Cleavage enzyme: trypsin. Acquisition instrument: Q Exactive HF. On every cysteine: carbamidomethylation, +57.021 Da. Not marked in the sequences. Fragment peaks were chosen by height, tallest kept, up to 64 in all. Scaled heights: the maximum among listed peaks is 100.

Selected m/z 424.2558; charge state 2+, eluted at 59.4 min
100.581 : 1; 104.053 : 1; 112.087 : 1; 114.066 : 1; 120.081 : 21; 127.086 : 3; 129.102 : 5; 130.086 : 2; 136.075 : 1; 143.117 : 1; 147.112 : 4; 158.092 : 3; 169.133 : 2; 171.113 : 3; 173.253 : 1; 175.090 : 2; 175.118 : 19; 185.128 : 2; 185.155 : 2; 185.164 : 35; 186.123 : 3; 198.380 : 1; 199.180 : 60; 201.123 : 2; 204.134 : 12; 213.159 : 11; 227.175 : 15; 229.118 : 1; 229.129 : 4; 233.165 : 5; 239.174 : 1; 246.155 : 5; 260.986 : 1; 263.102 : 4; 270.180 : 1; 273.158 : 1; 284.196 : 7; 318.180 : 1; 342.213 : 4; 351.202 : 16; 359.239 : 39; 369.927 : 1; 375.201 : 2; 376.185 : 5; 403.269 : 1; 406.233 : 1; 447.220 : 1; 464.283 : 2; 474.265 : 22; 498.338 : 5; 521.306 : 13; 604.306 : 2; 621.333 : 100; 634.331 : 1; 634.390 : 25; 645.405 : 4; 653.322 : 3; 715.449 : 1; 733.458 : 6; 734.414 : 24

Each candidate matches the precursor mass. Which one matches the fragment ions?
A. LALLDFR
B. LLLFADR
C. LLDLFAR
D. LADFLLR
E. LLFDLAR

Choice E (LLFDLAR).

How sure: confident, 99%
Peak annotations: y5 at 621.333, a2 at 199.180, y3 at 359.239, y6 at 734.414, y4 at 474.265, imm. F at 120.081, y1 at 175.118, b2 at 227.175, int(LFD) at 376.185, y2 at 246.155, y3-NH3 at 342.213, y2-NH3 at 229.129, int(FD) at 263.102, y1-NH3 at 158.092, y5-NH3 at 604.306, int(LA) at 185.128, int(DL-CO) at 201.123, int(FDLA) at 447.220, imm. R-NH3 at 112.087, int(DL) at 229.118
Likely interfering peptide: IVIGLFGK/2 at m/z 423.78, with y1 at 147.112, y2 at 204.134, b2 at 213.159, y3 at 351.202, y4 at 464.283, y5 at 521.306, y6 at 634.390, y7 at 733.458